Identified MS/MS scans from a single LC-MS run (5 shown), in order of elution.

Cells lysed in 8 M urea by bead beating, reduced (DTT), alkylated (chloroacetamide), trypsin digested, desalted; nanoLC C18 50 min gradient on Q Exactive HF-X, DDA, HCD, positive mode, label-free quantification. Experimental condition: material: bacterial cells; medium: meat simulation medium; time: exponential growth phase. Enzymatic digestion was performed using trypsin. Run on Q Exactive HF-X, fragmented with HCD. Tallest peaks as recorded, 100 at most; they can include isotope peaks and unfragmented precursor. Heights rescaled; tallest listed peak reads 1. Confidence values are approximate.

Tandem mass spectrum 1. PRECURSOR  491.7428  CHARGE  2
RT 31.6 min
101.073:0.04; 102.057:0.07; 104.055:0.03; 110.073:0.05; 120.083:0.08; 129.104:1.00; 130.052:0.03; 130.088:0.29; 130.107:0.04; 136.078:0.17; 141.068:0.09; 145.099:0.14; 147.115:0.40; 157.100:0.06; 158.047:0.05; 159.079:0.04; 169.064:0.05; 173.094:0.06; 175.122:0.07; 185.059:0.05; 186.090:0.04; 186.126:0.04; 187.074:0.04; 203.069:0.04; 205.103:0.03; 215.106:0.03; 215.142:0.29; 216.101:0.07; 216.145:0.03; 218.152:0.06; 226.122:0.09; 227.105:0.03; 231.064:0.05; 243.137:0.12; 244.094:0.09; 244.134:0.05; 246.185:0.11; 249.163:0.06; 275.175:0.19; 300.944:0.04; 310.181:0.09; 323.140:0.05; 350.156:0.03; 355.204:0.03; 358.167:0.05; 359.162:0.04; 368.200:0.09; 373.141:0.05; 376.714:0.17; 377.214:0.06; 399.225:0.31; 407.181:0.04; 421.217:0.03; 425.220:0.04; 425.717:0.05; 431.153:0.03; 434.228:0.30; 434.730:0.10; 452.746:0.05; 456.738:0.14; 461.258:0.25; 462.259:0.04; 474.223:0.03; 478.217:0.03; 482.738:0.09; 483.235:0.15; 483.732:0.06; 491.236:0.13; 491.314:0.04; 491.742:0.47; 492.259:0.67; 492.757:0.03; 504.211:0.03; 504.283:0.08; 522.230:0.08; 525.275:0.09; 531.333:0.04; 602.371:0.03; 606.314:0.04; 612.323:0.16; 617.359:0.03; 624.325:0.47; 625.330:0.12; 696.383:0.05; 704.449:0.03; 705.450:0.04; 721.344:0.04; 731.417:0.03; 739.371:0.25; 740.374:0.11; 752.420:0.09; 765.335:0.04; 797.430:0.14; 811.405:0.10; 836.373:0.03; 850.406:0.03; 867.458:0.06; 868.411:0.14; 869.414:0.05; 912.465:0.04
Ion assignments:
| m/z | ion |
|---|---|
| 147.115 | y1 |
| 218.152 | y2 |
| 275.175 | y3 |
| 461.258 | y4 |
| 624.325 | y5 |
| 752.420 | y6 |
| 376.714 | y6++ |
| 434.228 | y7++ |
| 231.064 | b2 |
| 359.162 | b3 |
| 522.230 | b4 |
| 765.335 | b6 |
| 836.373 | b7 |
| 129.104 | y1-H2O |
| 130.088 | y1-NH3 |
| 368.200 | y6-NH3++ |
| 425.220 | y7-H2O++ |
| 425.717 | y7-NH3++ |
| 504.211 | b4-H2O |
| 203.069 | a2 |
| 482.738 | precursor-H2O++ |
| 491.742 | precursor++ |
| 478.217 | internal-YWGA |
| 136.078 | imm. Y |
| 130.107 | y1-H2O M+1 |
| 377.214 | y6++ M+1 |
| 434.730 | y7++ M+1 |
| 462.259 | y4 M+1 |
| 625.330 | y5 M+1 |
Possible sequences: {"N[+0.9840]DKYWGAK": 0.99}
Chemical formula: C45H63N11O14
Monoisotopic mass: 981.4556 Da
Mass error: +15.7 ppm
Residues whose order the peaks leave open: none

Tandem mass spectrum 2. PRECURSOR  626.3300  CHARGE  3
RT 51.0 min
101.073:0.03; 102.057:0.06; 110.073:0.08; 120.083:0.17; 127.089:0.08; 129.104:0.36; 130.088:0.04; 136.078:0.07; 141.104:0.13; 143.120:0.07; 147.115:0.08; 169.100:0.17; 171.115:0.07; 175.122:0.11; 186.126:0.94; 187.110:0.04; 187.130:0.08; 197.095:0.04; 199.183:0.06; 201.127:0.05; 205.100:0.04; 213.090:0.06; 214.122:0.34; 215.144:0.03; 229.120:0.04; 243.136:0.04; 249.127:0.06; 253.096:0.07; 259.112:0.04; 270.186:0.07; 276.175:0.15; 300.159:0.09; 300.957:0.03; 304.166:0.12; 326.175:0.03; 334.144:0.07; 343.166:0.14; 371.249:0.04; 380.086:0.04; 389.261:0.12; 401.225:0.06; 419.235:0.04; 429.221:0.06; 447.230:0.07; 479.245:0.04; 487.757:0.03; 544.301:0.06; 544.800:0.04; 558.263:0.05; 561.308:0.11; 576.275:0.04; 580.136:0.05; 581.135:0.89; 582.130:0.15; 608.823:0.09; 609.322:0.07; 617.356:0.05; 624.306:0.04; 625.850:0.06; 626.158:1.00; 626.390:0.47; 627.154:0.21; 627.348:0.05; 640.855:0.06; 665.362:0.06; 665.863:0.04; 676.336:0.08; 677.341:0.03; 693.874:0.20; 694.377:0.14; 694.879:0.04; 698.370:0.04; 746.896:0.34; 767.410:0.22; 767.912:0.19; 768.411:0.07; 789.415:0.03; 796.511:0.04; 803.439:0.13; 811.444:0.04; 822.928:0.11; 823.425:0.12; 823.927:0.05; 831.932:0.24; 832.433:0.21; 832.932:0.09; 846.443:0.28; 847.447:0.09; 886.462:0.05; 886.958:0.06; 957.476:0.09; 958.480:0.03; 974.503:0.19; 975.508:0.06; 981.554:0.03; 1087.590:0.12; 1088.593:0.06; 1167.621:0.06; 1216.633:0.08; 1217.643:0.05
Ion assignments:
| m/z | ion |
|---|---|
| 175.122 | y1 |
| 304.166 | y2 |
| 561.308 | y4 |
| 676.336 | y5 |
| 789.415 | y6 |
| 846.443 | y7 |
| 974.503 | y8 |
| 487.757 | y8++ |
| 1087.590 | y9 |
| 544.301 | y9++ |
| 1216.633 | y10 |
| 608.823 | y10++ |
| 665.362 | y11++ |
| 693.874 | y12++ |
| 767.410 | y13++ |
| 831.932 | y14++ |
| 214.122 | b2 |
| 343.166 | b3 |
| 957.476 | y8-NH3 |
| 479.245 | y8-NH3++ |
| 822.928 | y14-H2O++ |
| 197.095 | b2-NH3 |
| 186.126 | a2 |
| 143.120 | internal-GL-CO |
| 171.115 | internal-GL |
| 201.127 | internal-VE-CO |
| 205.100 | internal-FG |
| 215.144 | internal-LE-CO |
| 229.120 | internal-VE |
| 243.136 | internal-LE |
| 300.159 | internal-GLE |
| 334.144 | internal-EFG |
| 447.230 | internal-EFGL |
| 101.073 | imm. Q |
| 102.057 | imm. E |
| 120.083 | imm. F |
| 187.130 | a2 M+1 |
| 544.800 | y9++ M+1 |
| 609.322 | y10++ M+1 |
| 665.863 | y11++ M+1 |
| 677.341 | y5 M+1 |
| 694.377 | y12++ M+1 |
| 694.879 | y12++ M+2 |
| 767.912 | y13++ M+1 |
| 768.411 | y13++ M+2 |
| 823.425 | y14-H2O++ M+1 |
| 823.927 | y14-H2O++ M+2 |
| 832.433 | y14++ M+1 |
| 832.932 | y14++ M+2 |
| 847.447 | y7 M+1 |
| 958.480 | y8-NH3 M+1 |
| 975.508 | y8 M+1 |
| 1088.593 | y9 M+1 |
| 1217.643 | y10 M+1 |
Possible sequences: {"NVEFGLEIQGIDKEER isolated at M+1": 0.99}
Chemical formula: C81H130N22O29
Monoisotopic mass: 1874.9374 Da
Residues whose order the peaks leave open: N1-V2, K13-E14

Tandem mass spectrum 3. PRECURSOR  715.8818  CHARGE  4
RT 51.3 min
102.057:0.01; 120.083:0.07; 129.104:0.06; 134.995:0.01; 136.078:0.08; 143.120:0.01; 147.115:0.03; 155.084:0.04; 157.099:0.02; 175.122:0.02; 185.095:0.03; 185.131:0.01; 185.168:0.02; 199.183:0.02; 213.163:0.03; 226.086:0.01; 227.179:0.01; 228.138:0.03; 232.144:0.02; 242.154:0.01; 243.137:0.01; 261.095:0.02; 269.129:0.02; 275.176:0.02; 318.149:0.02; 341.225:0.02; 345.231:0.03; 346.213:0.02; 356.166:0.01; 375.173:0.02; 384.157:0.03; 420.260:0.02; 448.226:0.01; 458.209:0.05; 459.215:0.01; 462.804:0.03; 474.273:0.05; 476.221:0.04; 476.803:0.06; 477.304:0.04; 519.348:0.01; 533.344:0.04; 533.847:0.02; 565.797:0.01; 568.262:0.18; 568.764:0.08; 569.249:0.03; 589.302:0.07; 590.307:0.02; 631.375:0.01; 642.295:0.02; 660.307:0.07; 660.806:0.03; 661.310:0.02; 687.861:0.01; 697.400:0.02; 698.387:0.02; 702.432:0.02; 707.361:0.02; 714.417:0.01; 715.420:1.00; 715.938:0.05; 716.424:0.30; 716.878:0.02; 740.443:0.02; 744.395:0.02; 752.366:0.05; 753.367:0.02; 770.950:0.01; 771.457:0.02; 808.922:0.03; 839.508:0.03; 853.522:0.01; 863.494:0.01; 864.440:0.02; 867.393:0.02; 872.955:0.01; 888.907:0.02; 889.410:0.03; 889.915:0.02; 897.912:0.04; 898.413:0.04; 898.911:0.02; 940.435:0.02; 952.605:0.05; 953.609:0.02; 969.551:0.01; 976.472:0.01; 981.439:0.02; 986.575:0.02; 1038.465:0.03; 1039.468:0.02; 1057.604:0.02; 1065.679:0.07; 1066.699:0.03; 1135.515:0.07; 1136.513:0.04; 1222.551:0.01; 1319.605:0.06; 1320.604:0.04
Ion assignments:
| m/z | ion |
|---|---|
| 175.122 | y1 |
| 232.144 | y2 |
| 345.231 | y3 |
| 474.273 | y4 |
| 589.302 | y5 |
| 752.366 | y6 |
| 867.393 | y7 |
| 981.439 | y8 |
| 1038.465 | y9 |
| 1135.515 | y10 |
| 568.262 | y10++ |
| 1222.551 | y11 |
| 1319.605 | y12 |
| 660.307 | y12++ |
| 897.912 | y17++ |
| 740.443 | b7 |
| 839.508 | b8 |
| 420.260 | b8++ |
| 952.605 | b9 |
| 476.803 | b9++ |
| 1065.679 | b10 |
| 533.344 | b10++ |
| 770.950 | b15++ |
| 888.907 | y17-H2O++ |
| 889.410 | y17-NH3++ |
| 155.084 | internal-PG |
| 157.099 | internal-PS-CO |
| 185.095 | internal-PS |
| 185.168 | internal-IV-CO |
| 199.183 | internal-LL-CO |
| 213.163 | internal-IV |
| 227.179 | internal-LL |
| 243.137 | internal-EL |
| 269.129 | internal-PGN |
| 318.149 | internal-PGY |
| 375.173 | internal-PGYG |
| 384.157 | internal-PGND |
| 476.221 | internal-PGYGT |
| 102.057 | imm. E |
| 136.078 | imm. Y |
| 477.304 | b9++ M+1 |
| 533.847 | b10++ M+1 |
| 568.764 | y10++ M+1 |
| 590.307 | y5 M+1 |
| 660.806 | y12++ M+1 |
| 661.310 | y12++ M+2 |
| 753.367 | y6 M+1 |
| 771.457 | b15++ M+1 |
| 889.915 | y17-NH3++ M+1 |
| 898.413 | y17++ M+1 |
| 898.911 | y17++ M+2 |
| 953.609 | b9 M+1 |
| 1039.468 | y9 M+1 |
| 1136.513 | y10 M+1 |
| 1320.604 | y12 M+1 |
Possible sequences: {"GKDKPTIVLLPGYGTPSPGNDYDELGR isolated at M+1": 0.99}
Chemical formula: C127H199N33O42
Monoisotopic mass: 2858.4450 Da
Residues whose order the peaks leave open: G1-I7, P11-T15

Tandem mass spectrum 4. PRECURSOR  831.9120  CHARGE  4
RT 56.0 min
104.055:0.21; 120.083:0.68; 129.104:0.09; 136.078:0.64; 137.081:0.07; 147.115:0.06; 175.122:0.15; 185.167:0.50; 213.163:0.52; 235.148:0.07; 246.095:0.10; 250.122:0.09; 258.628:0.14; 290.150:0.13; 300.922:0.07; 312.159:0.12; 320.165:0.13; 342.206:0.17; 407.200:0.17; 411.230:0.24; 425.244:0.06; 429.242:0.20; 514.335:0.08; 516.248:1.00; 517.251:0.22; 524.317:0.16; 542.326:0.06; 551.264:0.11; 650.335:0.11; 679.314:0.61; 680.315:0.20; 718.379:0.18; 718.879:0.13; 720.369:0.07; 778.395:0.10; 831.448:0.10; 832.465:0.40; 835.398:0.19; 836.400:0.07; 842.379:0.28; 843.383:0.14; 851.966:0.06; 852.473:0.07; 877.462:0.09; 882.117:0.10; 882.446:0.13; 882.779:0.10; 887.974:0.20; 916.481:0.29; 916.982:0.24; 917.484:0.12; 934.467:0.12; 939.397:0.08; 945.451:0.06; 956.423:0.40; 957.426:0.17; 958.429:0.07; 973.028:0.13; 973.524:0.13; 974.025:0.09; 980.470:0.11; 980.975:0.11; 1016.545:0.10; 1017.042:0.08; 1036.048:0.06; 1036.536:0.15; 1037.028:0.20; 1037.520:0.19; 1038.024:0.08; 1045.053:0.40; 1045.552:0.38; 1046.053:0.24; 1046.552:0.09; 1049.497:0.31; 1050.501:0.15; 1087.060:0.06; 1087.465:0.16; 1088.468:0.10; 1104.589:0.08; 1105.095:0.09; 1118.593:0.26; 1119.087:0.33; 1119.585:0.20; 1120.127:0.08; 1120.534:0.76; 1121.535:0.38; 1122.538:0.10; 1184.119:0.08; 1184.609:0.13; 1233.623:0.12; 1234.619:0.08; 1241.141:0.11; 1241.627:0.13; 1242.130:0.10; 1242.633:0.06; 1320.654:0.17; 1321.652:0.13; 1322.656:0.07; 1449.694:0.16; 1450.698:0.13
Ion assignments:
| m/z | ion |
|---|---|
| 175.122 | y1 |
| 290.150 | y2 |
| 516.248 | y4 |
| 258.628 | y4++ |
| 679.314 | y5 |
| 842.379 | y6 |
| 956.423 | y7 |
| 1087.465 | y8 |
| 551.264 | b5 |
| 650.335 | b6 |
| 778.395 | b7 |
| 877.462 | b8 |
| 718.379 | b13++ |
| 851.966 | b16++ |
| 916.481 | b17++ |
| 973.028 | b18++ |
| 1016.545 | b19++ |
| 1045.053 | b20++ |
| 1118.593 | b21++ |
| 1184.119 | b22++ |
| 1241.141 | b23++ |
| 882.117 | b24+++ |
| 939.397 | y7-NH3 |
| 1036.048 | b20-H2O++ |
| 1036.536 | b20-NH3++ |
| 246.095 | internal-MN |
| 104.055 | imm. M |
| 120.083 | imm. F |
| 136.078 | imm. Y |
| 137.081 | imm. Y M+1 |
| 517.251 | y4 M+1 |
| 680.315 | y5 M+1 |
| 718.879 | b13++ M+1 |
| 843.383 | y6 M+1 |
| 852.473 | b16++ M+1 |
| 882.446 | b24+++ M+1 |
| 882.779 | b24+++ M+2 |
| 916.982 | b17++ M+1 |
| 917.484 | b17++ M+2 |
| 957.426 | y7 M+1 |
| 958.429 | y7 M+2 |
| 973.524 | b18++ M+1 |
| 974.025 | b18++ M+2 |
| 1017.042 | b19++ M+1 |
| 1045.552 | b20++ M+1 |
| 1046.053 | b20++ M+2 |
| 1046.552 | b20++ M+3 |
| 1088.468 | y8 M+1 |
| 1119.087 | b21++ M+1 |
| 1119.585 | b21++ M+2 |
Possible sequences: {"GLNHEVQVSDLSRPGLELSGFMNYYPEDR isolated at M+2": 0.99}
Chemical formula: C145H220N40O48S
Monoisotopic mass: 3321.5724 Da
Residues whose order the peaks leave open: G1-E5, S9-R13, P14-L16, P26-E27

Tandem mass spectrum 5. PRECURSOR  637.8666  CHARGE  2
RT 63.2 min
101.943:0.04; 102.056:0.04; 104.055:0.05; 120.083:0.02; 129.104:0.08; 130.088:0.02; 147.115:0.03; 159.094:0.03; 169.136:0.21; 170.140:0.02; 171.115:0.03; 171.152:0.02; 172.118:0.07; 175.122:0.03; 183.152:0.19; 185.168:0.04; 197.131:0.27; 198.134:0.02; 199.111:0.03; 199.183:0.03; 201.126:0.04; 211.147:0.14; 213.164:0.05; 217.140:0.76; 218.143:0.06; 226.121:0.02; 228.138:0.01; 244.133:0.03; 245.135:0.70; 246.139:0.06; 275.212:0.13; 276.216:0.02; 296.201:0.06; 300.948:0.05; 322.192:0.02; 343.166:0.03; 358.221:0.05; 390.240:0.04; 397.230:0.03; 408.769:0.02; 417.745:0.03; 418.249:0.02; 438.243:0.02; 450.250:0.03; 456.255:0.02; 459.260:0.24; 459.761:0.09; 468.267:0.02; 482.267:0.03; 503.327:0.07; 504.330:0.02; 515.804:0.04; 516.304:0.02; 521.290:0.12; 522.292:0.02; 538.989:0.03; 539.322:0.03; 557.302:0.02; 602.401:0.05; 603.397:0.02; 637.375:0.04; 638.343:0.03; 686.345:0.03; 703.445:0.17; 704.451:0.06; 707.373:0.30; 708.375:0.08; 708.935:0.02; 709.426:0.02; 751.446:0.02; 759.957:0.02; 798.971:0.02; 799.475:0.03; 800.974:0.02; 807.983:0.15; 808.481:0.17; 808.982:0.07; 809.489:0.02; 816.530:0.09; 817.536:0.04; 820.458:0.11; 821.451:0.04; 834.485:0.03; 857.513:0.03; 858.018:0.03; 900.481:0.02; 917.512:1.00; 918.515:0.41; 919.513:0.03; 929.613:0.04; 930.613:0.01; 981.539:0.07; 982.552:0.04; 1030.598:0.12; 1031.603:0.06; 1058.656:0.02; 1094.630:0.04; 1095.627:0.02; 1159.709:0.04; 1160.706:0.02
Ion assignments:
| m/z | ion |
|---|---|
| 175.122 | y1 |
| 322.192 | y2 |
| 450.250 | y3 |
| 521.290 | y4 |
| 707.373 | y5 |
| 820.458 | y6 |
| 917.512 | y7 |
| 459.260 | y7++ |
| 1030.598 | y8 |
| 515.804 | y8++ |
| 245.135 | b2 |
| 358.221 | b3 |
| 900.481 | y7-NH3 |
| 217.140 | a2 |
| 183.152 | internal-IP-CO |
| 211.147 | internal-IP |
| 397.230 | internal-PLW |
| 468.267 | internal-PLWA |
| 104.055 | imm. M |
| 120.083 | imm. F |
| 159.094 | imm. W |
| 218.143 | a2 M+1 |
| 246.139 | b2 M+1 |
| 459.761 | y7++ M+1 |
| 516.304 | y8++ M+1 |
| 522.292 | y4 M+1 |
| 708.375 | y5 M+1 |
| 918.515 | y7 M+1 |
| 919.513 | y7 M+2 |
| 1031.603 | y8 M+1 |
Possible sequences: {"MIIPLWAQFR": 0.99}
Chemical formula: C62H95N15O12S
Monoisotopic mass: 1273.7005 Da
Mass error: +14.2 ppm
Residues whose order the peaks leave open: M1-I2